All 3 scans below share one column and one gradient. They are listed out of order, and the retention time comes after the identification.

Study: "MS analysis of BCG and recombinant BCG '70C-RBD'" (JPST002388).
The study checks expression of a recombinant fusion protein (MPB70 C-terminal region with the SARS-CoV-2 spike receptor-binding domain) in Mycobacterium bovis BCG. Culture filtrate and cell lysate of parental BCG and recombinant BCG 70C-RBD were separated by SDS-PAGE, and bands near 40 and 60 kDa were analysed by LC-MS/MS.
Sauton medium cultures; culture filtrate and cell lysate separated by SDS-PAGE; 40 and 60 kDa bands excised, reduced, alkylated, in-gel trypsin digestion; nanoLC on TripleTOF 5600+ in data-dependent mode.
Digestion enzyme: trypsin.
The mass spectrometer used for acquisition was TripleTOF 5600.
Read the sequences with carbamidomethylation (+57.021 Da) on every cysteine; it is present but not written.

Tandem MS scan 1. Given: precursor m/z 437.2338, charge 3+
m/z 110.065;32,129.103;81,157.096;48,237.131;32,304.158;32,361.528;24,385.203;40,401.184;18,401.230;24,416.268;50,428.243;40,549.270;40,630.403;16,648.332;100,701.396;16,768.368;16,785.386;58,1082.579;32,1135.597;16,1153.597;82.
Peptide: GVAPTVHVSASER - confident, 99%
Peak annotations: 129.103 (a2+) | 157.096 (b2+) | 304.158 (y2+) | 361.528 (y10+++) | 385.203 (y11+++) | 549.270 (y5+) | 648.332 (y6+) | 768.368 (y7-NH3+) | 785.386 (y7+) | 1082.579 (y10+) | 1135.597 (b12+) | 1153.597 (y11+)
Elution time: 13.6 minutes

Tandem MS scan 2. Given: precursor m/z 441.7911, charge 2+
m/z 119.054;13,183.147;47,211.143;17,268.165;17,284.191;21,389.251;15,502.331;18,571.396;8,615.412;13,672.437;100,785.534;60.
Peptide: PLGLLLTR - confident, 99%
Peak annotations: 183.147 (a2+) | 211.143 (b2+) | 268.165 (b3+) | 389.251 (y3+) | 502.331 (y4+) | 615.412 (y5+) | 672.437 (y6+) | 785.534 (y7+)
Elution time: 21.6 minutes

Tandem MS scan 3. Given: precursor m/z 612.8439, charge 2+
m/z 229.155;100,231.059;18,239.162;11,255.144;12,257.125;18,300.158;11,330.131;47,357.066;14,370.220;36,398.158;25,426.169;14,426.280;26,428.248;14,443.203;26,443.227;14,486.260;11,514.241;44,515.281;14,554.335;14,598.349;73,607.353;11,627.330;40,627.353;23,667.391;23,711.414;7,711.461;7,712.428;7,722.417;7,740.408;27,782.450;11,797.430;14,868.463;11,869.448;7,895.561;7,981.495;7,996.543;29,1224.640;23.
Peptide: DDVLAILGAQPL - confident, 99%
Peak annotations: 229.155 (y2+) | 231.059 (b2+) | 330.131 (b3+) | 428.248 (y4+) | 443.203 (b4+) | 514.241 (b5+) | 598.349 (y6+) | 627.330 (b6+) | 722.417 (b7-H2O+) | 740.408 (b7+) | 797.430 (b8+) | 868.463 (b9+) | 895.561 (y9+) | 996.543 (b10+)
Elution time: 26.9 minutes